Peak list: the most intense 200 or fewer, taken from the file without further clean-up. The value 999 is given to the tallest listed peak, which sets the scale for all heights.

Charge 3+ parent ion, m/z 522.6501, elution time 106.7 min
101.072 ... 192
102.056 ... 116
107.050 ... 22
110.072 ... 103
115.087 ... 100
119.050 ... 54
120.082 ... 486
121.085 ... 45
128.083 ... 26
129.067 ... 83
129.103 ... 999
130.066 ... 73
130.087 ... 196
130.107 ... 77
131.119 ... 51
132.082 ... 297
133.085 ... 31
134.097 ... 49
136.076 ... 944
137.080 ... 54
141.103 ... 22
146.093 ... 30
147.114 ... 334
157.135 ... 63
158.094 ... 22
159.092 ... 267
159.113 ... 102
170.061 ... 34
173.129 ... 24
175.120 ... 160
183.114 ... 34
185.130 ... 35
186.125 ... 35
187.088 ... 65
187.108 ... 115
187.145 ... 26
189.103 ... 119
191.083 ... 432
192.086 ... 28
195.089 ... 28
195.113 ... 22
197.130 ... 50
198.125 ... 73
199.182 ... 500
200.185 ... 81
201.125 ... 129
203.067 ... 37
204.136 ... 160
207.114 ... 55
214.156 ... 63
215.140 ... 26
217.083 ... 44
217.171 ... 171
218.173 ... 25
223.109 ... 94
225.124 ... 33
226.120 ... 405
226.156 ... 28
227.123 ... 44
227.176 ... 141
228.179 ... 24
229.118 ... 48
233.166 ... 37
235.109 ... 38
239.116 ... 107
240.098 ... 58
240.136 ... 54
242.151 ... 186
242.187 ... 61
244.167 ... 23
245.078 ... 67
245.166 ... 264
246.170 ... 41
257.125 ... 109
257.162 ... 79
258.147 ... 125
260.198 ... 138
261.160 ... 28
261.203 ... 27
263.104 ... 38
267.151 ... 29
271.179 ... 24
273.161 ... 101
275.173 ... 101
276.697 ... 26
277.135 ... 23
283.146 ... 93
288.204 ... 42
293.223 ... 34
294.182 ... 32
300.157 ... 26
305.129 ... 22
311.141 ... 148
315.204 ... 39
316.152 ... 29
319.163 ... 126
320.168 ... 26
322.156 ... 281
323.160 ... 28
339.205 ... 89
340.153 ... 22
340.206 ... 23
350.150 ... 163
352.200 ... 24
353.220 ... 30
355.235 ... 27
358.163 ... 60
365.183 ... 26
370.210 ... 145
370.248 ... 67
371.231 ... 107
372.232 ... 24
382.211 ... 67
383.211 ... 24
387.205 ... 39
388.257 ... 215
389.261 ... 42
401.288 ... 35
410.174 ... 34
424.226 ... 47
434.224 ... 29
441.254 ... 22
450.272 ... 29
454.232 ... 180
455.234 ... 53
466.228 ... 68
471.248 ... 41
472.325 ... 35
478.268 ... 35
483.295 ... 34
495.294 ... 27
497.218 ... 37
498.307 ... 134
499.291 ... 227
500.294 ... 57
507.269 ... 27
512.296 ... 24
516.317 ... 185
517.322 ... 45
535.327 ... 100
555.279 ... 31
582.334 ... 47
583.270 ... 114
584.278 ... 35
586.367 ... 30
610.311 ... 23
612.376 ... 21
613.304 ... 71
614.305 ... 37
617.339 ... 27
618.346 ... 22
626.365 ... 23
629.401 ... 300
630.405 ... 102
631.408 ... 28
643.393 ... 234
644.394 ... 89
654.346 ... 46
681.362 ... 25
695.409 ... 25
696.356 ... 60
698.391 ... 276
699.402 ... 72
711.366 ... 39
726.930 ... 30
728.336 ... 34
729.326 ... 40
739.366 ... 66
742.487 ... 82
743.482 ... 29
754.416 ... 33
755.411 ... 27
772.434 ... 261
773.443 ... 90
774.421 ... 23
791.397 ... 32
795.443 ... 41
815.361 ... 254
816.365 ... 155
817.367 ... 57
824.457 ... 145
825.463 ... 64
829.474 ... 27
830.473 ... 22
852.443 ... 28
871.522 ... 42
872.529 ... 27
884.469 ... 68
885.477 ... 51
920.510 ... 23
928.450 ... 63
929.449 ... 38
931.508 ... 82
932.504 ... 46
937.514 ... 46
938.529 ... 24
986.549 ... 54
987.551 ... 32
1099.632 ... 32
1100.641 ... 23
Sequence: IKPQIDELLQQIK
ID confidence: firm
Chemical formula: C71H124N18O21
Matched intensity: 25%
Bond coverage: 11 of 12
From protein: Membrane insertase (CAALFM_C701600WA, Q5AGX4)
Order not shown by the fragments: P3-Q4
Assignments:
  101.072 imm(Q)
  102.056 imm(E)
  129.103 y_1-H2O
  130.087 y_1-NH3
  130.107 y_1-H2O iso1
  147.114 y_1
  242.187 b_2
  260.198 y_2
  261.203 y_2 iso1
  315.204 y_5++
  339.205 b_6-H2O++
  370.248 y_3-H2O
  371.231 y_3-NH3
  372.232 y_3-NH3 iso1
  388.257 y_3
  389.261 y_3 iso1
  450.272 b_4-NH3
  498.307 y_4-H2O
  499.291 y_4-NH3
  500.294 y_4-NH3 iso1
  516.317 y_4
  517.322 y_4 iso1
  612.376 y_5-NH3
  629.401 y_5
  630.405 y_5 iso1
  631.408 y_5 iso2
  695.409 b_6
  726.930 y_12++
  742.487 y_6
  824.457 b_7
  825.463 b_7 iso1
  871.522 y_7
  872.529 y_7 iso1
  920.510 b_8-NH3
  986.549 y_8
  987.551 y_8 iso1
  1099.632 y_9
  1100.641 y_9 iso1

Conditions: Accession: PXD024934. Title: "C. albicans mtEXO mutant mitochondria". Sample from Candida albicans. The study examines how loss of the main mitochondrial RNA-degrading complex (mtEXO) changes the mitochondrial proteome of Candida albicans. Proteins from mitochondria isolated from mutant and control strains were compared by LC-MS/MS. Sample conditions: material: isolated mitochondria; extract: FASP trypsin digest. Proteins were proteolysed with trypsin. Fragmentation was carried out by HCD, with LTQ Orbitrap Elite as the instrument.